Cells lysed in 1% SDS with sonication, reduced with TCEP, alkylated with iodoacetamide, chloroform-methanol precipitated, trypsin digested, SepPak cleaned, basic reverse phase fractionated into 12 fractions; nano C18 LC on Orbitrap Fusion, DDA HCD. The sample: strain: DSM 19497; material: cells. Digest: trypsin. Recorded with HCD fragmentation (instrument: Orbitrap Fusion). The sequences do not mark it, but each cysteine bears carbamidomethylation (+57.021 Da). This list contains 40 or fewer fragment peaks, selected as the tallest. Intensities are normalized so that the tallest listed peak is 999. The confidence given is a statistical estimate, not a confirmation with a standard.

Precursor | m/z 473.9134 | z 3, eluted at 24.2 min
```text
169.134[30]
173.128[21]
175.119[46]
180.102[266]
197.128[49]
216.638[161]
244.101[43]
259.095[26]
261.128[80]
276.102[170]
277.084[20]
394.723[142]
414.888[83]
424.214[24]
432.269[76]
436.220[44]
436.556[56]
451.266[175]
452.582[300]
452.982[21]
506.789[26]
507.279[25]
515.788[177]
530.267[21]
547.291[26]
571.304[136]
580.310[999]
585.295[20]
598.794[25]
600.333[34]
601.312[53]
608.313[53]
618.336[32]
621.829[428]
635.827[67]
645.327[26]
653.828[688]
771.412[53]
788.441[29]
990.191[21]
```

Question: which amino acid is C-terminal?
R, arginine.

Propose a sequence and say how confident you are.
IM[+15.9949]EEIGIADTRR (prob. 99%)

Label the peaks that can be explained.
175.119 = y1, 197.128 = b2-CH4SO, 216.638 = y3++, 259.095 = internal-EE, 261.128 = b2, 277.084 = internal-M[+15.9949]E, 394.723 = y7++, 432.269 = y3, 436.220 = y11+++, 436.556 = y11+++ iso1, 451.266 = y8++, 452.582 = prec-CH4SO+++, 507.279 = y9-NH3++, 515.788 = y9++, 530.267 = y4-NH3, 547.291 = y4, 571.304 = y10-H2O++, 580.310 = y10++, 601.312 = y5-NH3, 618.336 = y5, 621.829 = y11-CH4SO++, 653.828 = y11++, 771.412 = y7-NH3, 788.441 = y7